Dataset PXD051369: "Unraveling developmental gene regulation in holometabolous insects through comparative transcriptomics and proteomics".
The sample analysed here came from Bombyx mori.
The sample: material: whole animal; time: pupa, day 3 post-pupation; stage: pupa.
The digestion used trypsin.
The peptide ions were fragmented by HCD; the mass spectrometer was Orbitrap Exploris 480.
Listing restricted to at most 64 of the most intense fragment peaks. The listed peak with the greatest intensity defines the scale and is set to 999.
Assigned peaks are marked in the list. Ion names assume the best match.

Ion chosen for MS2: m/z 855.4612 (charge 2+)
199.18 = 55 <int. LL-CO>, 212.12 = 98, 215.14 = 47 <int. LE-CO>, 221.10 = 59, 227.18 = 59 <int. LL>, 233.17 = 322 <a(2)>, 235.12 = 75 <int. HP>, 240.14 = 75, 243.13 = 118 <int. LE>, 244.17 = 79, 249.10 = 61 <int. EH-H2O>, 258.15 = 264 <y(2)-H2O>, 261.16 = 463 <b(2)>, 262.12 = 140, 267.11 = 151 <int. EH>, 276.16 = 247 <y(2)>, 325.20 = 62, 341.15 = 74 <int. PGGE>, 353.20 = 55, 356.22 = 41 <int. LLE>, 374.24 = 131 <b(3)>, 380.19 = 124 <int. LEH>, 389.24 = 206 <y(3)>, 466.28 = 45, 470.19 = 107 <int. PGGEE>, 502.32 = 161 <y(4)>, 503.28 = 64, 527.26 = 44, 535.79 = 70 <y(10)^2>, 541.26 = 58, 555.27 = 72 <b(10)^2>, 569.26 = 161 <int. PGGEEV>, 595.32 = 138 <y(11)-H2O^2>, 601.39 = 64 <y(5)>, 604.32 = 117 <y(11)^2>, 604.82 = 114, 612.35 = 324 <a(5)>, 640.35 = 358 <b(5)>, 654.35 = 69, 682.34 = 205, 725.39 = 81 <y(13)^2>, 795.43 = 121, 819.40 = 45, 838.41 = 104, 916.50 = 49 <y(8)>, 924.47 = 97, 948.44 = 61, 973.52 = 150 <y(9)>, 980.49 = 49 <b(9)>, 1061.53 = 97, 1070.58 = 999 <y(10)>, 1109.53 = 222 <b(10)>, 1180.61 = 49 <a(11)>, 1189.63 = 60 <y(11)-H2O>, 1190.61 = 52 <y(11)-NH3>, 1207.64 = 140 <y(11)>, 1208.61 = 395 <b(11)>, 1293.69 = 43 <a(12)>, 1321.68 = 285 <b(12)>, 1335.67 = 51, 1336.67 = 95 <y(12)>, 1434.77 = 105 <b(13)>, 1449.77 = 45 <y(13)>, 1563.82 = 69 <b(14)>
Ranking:
#1 FLLEHPGGEEVLLEK | 0.99
Theoretical neutral mass: 1708.9036 Da; Backbone bonds with an ion: 12 of 14; From protein: Cytochrome b5 (A0A8R2API1); Residues: 36-50; Organism: Bombyx mori; Residues the ladder does not order: F1-L2, G8-E9